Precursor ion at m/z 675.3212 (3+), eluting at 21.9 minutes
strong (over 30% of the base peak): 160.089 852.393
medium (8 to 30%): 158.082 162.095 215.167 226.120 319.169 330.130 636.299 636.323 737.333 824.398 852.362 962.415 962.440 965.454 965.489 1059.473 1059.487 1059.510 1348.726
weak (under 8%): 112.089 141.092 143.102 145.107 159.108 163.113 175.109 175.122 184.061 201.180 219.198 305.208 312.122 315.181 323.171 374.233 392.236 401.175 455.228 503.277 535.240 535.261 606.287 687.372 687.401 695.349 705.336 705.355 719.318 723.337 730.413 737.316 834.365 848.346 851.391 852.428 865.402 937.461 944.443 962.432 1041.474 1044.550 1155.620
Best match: (itraq8)-SEDSELPPQMASEGSR
Chance of being right: 99%
Calculated monoisotopic mass: 2022.9471 Da
Intensity explained: 52%
Protein match: SH3 and PX domain-containing protein 2A (Sh3pxd2a, O89032)
Residues: 794-809
Organism: Mus musculus
Peak annotations: 112.09 (Imm-R-NH3); 160.09 (y3++); 175.12 (y1); 226.12 (int. PQ); 319.17 (y3); 323.17 (int. PPQ); 503.28 (b2-H2O); 535.24 (y5); 606.29 (y6); 636.32 (b3); 705.34 (b4-H2O); 719.32 (y7-H2O); 723.34 (b4); 737.33 (y7); 824.40 (a5); 834.37 (b5-H2O); 848.35 (y8-NH3); 852.39 (b5); 944.44 (y9-H2O); 962.44 (y9); 965.49 (b6); 1041.47 (y10-H2O); 1059.49 (y10)

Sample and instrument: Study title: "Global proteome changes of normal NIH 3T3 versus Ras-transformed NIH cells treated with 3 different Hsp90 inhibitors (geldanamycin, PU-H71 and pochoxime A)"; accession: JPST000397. Source species: Mus musculus. Conditions of this sample: material: cultured fibroblast cells; time: 24 h treatment; medium: DMEM with 10% fetal bovine serum; mixed in run: normal NIH-3T3 and Ras-transformed NIH-3T3 cells treated with vehicle (DMSO), geldanamycin, PU-H71 or pochoxime A. The protein sample was treated with trypsin for digestion. MS instrument: TripleTOF 5600.